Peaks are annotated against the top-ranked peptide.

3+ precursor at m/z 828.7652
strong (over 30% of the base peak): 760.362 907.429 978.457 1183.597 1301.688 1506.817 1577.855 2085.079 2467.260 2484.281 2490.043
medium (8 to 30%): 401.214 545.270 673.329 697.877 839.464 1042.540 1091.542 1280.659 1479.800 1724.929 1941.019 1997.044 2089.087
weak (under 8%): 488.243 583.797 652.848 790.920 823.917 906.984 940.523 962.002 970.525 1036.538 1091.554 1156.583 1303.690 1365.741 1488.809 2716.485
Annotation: 2484.281 p | 1506.817 b13 | 1183.597 b10 | 1301.688 y12 | 1577.855 b14 | 907.429 y8 | 978.457 y9 | 760.362 y7 | 1091.542 y10 | 673.329 y6 | 1997.044 b18 | 401.214 y3 | 1724.929 b15 | 839.464 b7 | 1042.540 b19^2+ | 545.270 y5 | 1941.019 y17-H2O | 1280.659 b11 | 1488.809 b13-H2O | 488.243 y4 | 970.525 b17^2+ | 940.523 b8 | 583.797 b10-NH3^2+ | 962.002 b17-NH3^2+
Plausible peptides:
* HTSSLK[hydroxyisobutyryl]VTNEPILAFSQGSPER	good, 90%
PTMs: hydroxyisobutyrylation on K6; Formula: C108H174N30O37; Calculated mass: 2483.2656 Da; Mass error: +3.3 ppm; Share of listed intensity explained: 77%; Backbone bonds with an ion: 12 of 21; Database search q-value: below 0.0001; Protein: Delta-1-pyrroline-5-carboxylate dehydrogenase, mitochondrial (Aldh4a1, Q8CHT0); Location: 25-46; Neutral mass: 2483.274 Da

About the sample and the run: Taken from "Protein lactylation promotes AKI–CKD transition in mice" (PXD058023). Source organism: Mus musculus. The sample: material: kidney. enzyme=trypsin. The experiment used timsTOF Pro as its mass spectrometer. Charge deconvolution was applied to those fragments whose charge was readable.